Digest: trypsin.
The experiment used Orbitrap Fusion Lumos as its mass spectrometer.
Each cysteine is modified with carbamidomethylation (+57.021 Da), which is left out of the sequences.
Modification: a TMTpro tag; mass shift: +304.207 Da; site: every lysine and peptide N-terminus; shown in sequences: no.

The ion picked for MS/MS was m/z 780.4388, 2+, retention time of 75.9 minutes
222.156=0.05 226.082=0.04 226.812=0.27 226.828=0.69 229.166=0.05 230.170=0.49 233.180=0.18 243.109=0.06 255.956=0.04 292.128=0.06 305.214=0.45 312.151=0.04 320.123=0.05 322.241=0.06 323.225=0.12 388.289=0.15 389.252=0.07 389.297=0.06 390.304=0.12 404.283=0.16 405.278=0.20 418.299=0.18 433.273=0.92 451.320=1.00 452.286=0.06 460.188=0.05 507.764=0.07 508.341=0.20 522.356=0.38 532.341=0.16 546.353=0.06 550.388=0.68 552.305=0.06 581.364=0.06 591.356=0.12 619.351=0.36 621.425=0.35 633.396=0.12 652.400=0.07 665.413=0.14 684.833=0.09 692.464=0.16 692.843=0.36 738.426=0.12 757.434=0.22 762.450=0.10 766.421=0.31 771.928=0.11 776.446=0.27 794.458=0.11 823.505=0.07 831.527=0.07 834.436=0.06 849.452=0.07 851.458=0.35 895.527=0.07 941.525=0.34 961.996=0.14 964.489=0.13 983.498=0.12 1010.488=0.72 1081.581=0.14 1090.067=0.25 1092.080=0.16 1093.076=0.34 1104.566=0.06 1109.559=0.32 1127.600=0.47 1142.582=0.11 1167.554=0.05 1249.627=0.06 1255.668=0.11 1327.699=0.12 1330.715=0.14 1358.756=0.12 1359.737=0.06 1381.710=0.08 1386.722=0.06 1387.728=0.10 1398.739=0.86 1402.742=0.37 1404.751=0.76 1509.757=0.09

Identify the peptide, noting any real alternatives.
QWFT(fo)DVK
Probability: 0.90

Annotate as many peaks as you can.
cleaved tag (305.21) | a1 (405.28) | b1 (433.27) | y1 (451.32) | y2 (550.39) | a2 (591.36) | b2 (619.35) | y3 (665.41) | a3 (738.43) | b3 (766.42) | precursor-17^2 (771.93) | y4-18 (776.45) | y4 (794.46) | y5 (941.53) | b5 (1010.49) | b6 (1109.56) | y6 (1127.60)

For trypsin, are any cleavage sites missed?
Missed sites: 0.